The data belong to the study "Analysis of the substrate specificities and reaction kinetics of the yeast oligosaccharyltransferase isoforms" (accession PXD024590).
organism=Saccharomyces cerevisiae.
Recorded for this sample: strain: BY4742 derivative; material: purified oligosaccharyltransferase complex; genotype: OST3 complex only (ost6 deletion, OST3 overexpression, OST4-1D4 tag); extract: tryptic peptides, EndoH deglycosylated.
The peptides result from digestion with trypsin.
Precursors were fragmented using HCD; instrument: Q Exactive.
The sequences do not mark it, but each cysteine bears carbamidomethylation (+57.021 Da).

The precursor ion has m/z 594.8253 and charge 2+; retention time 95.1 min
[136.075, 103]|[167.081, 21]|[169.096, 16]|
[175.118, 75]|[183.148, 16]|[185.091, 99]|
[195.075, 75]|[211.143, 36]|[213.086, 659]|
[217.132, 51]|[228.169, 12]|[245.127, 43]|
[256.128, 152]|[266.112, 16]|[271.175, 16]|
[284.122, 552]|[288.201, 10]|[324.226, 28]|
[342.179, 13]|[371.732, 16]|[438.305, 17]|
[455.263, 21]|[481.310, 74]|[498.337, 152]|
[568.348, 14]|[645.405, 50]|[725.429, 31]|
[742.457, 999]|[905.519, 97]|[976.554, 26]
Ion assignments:
  175.118 y1+
  288.201 y2+
  498.337 y4+
  645.405 y5+
  742.457 y6+
  371.732 y6++
  905.519 y7+
  976.554 y8+
  213.086 b2+
  284.122 b3+
  271.175 y2-NH3+
  481.310 y4-NH3+
  725.429 y6-NH3+
  195.075 b2-H2O+
  266.112 b3-H2O+
  185.091 a2+
  256.128 a3+
  169.096 internal PA
  183.148 internal PL-CO
  211.143 internal PL
  217.132 internal PF-CO
  245.127 internal PF
  324.226 internal PLL
  342.179 internal PFP
  455.263 internal PFPL
  568.348 internal PFPLL
  136.075 Y immonium
Sequence: [Formyl]-SPAYPFPLLR [high, 85%]; S[Formyl]PAYPFPLLR [very low, 5%]
The peaks do not settle the modification site.
PTMs: formylation on the N-terminus
Error: +1.8 ppm
Cleavages seen: 7 of 9
Stretches of unproven order: S1-P2, P7-L8